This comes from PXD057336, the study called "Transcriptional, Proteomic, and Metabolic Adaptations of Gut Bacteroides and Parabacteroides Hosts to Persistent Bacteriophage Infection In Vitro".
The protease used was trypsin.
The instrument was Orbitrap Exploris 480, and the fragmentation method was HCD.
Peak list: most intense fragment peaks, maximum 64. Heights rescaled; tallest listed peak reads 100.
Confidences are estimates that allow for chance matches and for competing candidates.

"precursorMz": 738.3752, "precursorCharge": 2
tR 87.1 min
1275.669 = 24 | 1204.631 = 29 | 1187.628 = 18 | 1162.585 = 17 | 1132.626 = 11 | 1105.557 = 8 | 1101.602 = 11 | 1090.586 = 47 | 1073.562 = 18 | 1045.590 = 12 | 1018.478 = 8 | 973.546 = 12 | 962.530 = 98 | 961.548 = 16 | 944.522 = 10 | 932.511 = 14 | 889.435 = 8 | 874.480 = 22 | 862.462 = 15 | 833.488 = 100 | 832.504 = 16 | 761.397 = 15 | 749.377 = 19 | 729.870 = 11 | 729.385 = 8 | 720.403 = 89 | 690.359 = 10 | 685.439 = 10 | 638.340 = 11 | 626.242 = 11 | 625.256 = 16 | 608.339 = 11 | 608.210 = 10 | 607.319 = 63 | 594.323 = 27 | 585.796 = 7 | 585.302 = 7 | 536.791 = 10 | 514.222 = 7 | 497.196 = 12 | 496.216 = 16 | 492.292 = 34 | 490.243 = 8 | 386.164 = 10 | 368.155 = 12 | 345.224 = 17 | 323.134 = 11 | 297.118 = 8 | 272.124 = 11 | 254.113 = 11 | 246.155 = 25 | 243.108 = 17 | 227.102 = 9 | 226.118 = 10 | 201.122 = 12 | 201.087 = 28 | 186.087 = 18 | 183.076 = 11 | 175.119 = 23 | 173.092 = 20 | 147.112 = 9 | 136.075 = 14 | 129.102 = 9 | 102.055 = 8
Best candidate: EAANQELLDFVAR, very high
Modified residues: none
Elemental formula: C64H102N18O22
Precursor mass error: -3.9 ppm
Matched intensity: 67%
Bonds covered: 11 of 12
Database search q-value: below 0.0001
Observed mass: 1474.736 Da
Residues the ladder does not order: E1-A2
Peak labels:
833.49  y7
962.53  y8
720.40  y6
607.32  y5
1090.59  y9
492.29  y4
1204.63  y10
201.09  b2
246.16  y2
1275.67  y11
175.12  y1
173.09  a2
1073.56  y9-NH3
186.09  internal-AN
345.22  y3
243.11  internal-NQ
625.26  b6-H2O
496.22  b5-H2O
497.20  b5-NH3
368.16  b4-H2O
626.24  b6-NH3
272.12  b3
729.87  p-NH3++
183.08  b2-H2O
638.34  y11++
254.11  b3-H2O
536.79  y9-H2O++
944.52  y8-H2O
386.16  b4
102.06  a1
514.22  b5